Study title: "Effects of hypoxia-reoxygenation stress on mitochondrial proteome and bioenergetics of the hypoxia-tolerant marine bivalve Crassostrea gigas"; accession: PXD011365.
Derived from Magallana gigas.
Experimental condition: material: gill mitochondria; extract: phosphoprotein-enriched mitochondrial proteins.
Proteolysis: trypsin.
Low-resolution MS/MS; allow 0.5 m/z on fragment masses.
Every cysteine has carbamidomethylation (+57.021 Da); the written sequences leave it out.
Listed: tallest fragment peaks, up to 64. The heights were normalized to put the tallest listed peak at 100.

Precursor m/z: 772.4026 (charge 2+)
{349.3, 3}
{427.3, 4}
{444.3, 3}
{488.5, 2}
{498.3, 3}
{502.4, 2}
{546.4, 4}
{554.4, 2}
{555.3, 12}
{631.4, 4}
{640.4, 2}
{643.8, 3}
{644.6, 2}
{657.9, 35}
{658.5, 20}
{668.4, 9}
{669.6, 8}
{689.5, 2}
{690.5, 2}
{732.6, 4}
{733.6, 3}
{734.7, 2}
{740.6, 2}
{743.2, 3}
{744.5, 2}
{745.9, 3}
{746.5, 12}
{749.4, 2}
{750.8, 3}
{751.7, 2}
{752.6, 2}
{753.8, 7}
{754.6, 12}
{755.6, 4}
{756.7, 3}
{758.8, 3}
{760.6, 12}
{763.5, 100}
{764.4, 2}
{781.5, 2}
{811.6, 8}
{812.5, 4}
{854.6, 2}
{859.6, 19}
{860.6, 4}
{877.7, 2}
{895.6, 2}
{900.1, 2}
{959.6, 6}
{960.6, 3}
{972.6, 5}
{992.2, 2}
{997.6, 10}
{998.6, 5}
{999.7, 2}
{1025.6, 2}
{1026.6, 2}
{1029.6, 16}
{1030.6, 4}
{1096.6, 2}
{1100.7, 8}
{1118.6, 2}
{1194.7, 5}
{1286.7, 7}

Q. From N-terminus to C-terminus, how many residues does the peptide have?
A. The peptide is 13 residues long.

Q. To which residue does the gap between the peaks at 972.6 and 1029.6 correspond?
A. With a residue mass of 57.0, glycine (G) matches the gap of 57.0.

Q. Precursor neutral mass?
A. Evaluating 2 × (m/z − 1.00728) gives 1542.791 Da.

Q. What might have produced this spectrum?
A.
- QEWAGLLDELLEK, very high

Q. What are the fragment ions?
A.
b3-NH3: 427.3
b3: 444.3
b4-NH3: 498.3
y4: 502.4
b5-NH3: 555.3
y5: 631.4
b6-NH3: 668.4
y6: 746.5
prec-H2O 2+: 763.5
b7-NH3: 781.5
y7: 859.6
y7 isotope: 860.6
b8-H2O: 895.6
y8: 972.6
b9-NH3: 1025.6
y9: 1029.6
y9 isotope: 1030.6
y10: 1100.7
y11: 1286.7

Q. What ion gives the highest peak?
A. m/z 763.5 = prec-H2O 2+; the whole peptide after loss of water.

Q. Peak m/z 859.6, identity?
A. m/z 859.6 represents y7, namely the last 7 residues (LDELLEK), charge 1+.